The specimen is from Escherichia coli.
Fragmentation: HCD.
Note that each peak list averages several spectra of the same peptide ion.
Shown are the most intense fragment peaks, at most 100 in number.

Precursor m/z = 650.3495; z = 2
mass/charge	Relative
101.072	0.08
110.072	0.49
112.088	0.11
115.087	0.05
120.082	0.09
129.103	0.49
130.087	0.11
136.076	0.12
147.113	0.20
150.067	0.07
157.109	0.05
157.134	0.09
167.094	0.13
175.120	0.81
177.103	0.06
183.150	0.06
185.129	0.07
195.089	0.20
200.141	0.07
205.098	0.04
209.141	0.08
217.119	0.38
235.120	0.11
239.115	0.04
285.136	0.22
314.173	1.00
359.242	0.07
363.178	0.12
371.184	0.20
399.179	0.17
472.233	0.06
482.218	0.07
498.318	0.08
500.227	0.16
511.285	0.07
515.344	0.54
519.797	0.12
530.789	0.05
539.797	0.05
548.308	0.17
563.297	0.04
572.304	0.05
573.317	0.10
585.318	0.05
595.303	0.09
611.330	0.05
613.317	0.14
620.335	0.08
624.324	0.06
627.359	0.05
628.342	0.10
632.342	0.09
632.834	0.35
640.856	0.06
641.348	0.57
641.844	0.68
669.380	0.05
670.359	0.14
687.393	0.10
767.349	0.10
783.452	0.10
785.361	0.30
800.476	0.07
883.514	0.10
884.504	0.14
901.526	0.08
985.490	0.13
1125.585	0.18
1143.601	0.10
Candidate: GFGHTLGN[Deamidated]ALRR (very strong, 99%)
Mods: deamidation on N8
Monoisotopic mass: 1298.6844 Da
Backbone bonds with an ion: 7 of 11
Taxon: Escherichia coli
Assigned peaks: immonium H at 110.072 | immonium R-NH3 at 112.088 | immonium F at 120.082 | y(1)-H2O at 157.109 | internal-AL-CO at 157.134 | internal-GH-CO at 167.094 | y(1) at 175.120 | a(2) at 177.103 | internal-AL at 185.129 | internal-GH at 195.089 | b(2) at 205.098 | internal-HT at 239.115 | a(4) at 371.184 | b(4) at 399.179 | a(5) at 472.233 | b(5)-H2O at 482.218 | y(4)-NH3 at 498.318 | b(5) at 500.227 | y(9)-NH3^2 at 511.285 | y(4) at 515.344 | y(9)^2 at 519.797 | y(10)-NH3^2 at 539.797 | y(10)^2 at 548.308 | b(11)^2 at 563.297 | a(6) at 585.318 | b(6)-H2O at 595.303 | b(6) at 613.317 | precursor-H2O^2 at 641.348 | precursor-NH3^2 at 641.844 | y(6) at 687.393 | b(8)-H2O at 767.349 | y(7)-NH3 at 783.452 | b(8) at 785.361 | y(7) at 800.476 | y(8)-H2O at 883.514 | y(8)-NH3 at 884.504 | y(8) at 901.526 | b(11) at 1125.585